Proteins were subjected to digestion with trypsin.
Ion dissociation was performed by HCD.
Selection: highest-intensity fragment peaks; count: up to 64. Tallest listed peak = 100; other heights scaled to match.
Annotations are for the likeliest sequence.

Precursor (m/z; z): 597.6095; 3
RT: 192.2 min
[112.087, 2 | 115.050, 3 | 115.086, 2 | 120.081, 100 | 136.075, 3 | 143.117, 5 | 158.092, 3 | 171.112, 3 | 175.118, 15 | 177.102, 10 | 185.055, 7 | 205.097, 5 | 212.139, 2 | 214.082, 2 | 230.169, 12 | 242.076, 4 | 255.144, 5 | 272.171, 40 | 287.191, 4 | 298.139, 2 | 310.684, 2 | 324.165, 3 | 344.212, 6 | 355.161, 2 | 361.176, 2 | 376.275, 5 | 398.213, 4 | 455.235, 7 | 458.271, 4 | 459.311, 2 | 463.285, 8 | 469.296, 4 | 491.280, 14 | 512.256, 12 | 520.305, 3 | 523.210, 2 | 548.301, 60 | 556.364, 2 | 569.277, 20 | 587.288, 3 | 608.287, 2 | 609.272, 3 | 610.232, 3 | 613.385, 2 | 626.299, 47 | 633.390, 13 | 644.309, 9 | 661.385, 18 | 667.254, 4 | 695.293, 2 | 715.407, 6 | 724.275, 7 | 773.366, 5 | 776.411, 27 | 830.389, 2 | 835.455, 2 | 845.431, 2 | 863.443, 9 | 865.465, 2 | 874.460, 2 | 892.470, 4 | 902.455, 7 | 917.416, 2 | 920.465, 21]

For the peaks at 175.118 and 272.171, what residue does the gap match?
The observed gap, 97.053, agrees with the residue mass of proline (P), 97.053.

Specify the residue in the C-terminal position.
Arginine [R].

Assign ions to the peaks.
y1 +R (175.118), y2 +P (272.171), y6 (610.232), y7 +G (667.254), y8 +G (724.275), b1 +[TMT6plex]-G (287.191), b2 +G (344.212), b3 +F (491.280), b4 +G (548.301), b5 +L (661.385), b6 +D (776.411), b7 +S (863.443), b8 +G (920.465), y1-NH3 (158.092), y2-NH3 (255.144), y4-H3PO4 (398.213), y5-H3PO4 (455.235), y6-H3PO4 (512.256), y7-H3PO4 (569.277), y8-H3PO4 (626.299), y9-H3PO4 (773.366), y10-H3PO4 (830.389), y11-H3PO4 (917.416), b7-H2O (845.431), b8-H2O (902.455), a3 (463.285), a4 (520.305), a5 (633.390), a8 (892.470), int(GG) (115.050), int(GL-CO) (143.117), int(GL) (171.112), int(GF-CO) (177.102), int(GF) (205.097), imm. R-NH3 (112.087), imm. F (120.081), intact tag (230.169)

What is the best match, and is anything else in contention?
[TMT6plex]-GGFGLDSGFGGGGGS[Phospho]PR, very high, 99%

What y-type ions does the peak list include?
y1, y2, y6, y7 and y8.

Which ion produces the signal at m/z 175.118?
The signal at m/z 175.118 corresponds to y1, namely the last residue (R), charge 1+.